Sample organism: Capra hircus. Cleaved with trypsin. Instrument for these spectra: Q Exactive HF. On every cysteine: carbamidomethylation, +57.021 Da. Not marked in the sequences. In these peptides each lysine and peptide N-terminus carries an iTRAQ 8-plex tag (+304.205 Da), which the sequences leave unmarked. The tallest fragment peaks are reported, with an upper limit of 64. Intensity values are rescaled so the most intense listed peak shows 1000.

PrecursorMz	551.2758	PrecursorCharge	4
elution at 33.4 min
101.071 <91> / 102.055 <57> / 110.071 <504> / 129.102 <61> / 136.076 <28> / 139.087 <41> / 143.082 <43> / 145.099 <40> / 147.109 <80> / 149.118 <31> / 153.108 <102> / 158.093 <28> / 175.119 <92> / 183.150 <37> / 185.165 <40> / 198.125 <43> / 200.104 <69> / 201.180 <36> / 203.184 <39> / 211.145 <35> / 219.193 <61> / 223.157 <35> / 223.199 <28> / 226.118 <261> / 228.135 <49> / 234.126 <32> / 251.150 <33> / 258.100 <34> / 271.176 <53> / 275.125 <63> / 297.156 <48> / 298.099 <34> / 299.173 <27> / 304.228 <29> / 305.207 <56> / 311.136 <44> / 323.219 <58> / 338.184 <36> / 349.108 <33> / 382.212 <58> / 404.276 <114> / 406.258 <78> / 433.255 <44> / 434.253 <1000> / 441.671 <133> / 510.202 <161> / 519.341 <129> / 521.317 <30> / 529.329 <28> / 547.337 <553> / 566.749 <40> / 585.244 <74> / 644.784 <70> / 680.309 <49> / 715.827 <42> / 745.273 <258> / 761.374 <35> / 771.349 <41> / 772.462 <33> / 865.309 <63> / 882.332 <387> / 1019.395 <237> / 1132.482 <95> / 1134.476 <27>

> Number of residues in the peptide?
A total of 16 residues.

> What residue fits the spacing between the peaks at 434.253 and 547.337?
The spacing comes out at 113.084. That corresponds to leucine or isoleucine (L/I), residue mass 113.084.

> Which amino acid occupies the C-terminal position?
The residue is arginine (R).

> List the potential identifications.
ELPQAAGVLHHCCSYR
Estimated confidence: very strong, 99%

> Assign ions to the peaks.
101.071 immonium Q; 102.055 immonium E; 110.071 immonium H; 136.076 immonium Y; 143.082 internal AA; 158.093 y1-NH3; 175.119 y1; 183.150 internal LP-CO; 198.125 internal PQ-CO; 200.104 internal QA; 211.145 internal LP; 223.157 internal LH-CO; 226.118 internal PQ; 228.135 internal AGV; 251.150 internal LH; 275.125 internal HH; 297.156 internal PQA; 298.099 internal HC; 299.173 internal AAGV; 338.184 y2; 406.258 a1; 434.253 b1; 441.671 y6^2+; 510.202 y7^2+; 519.341 a2; 529.329 b2-H2O; 547.337 b2; 566.749 y8^2+; 585.244 y4; 644.784 y10^2+; 680.309 y11^2+; 715.827 y12^2+; 745.273 y5; 771.349 y13-NH3^2+; 772.462 b4; 865.309 y6-NH3; 882.332 y6; 1019.395 y7; 1132.482 y8

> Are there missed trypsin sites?
Zero missed sites.

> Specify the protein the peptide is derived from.
Amine oxidase (LOC102170459, A0A452G0A7), residues 186 to 201; the same sequence is also encoded elsewhere (other genes: 4).

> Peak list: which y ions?
y1, y2, y4, y5, y6, y7, y8, y10, y11 and y12.